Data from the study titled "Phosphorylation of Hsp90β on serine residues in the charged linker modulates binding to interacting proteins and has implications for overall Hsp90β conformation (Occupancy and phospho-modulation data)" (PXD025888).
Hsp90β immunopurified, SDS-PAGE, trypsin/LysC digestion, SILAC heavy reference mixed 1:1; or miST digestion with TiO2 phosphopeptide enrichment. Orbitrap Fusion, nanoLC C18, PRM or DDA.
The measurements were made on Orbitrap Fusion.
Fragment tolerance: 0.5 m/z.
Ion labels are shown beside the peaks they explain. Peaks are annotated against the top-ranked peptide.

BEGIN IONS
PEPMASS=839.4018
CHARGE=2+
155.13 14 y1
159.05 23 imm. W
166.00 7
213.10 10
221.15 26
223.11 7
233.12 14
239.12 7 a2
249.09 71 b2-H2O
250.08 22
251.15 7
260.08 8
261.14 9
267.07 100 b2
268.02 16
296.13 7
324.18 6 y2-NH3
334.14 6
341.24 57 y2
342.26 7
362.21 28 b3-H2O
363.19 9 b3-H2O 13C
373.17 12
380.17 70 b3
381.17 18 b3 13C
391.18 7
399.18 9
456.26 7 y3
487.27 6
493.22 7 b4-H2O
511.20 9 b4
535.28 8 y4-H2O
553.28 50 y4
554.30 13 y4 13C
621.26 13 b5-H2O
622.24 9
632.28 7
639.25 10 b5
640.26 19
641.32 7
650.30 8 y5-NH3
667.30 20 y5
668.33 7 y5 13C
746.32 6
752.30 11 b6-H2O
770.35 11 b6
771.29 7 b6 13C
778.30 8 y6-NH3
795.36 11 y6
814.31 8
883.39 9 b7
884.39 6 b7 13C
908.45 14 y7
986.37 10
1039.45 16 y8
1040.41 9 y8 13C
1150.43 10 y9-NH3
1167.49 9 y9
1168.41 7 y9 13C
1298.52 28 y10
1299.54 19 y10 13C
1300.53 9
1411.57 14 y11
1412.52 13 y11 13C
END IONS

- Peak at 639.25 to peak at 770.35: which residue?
  The gap equals 131.10 and corresponds to methionine (M), which has a residue mass of 131.04.

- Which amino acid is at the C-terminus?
  K, lysine.

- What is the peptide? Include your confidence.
  EHIMQMLQNPDWK(+8) (near certain, 99%)

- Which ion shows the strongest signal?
  It is b2 at m/z 267.07: the first 2 residues (EH), charge 1+.

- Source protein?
  Importin-5 (IPO5, O00410), residues 361 to 373.

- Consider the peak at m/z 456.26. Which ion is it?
  That's y3 at m/z 456.26, in other words the last 3 residues (DWK), charge 1+.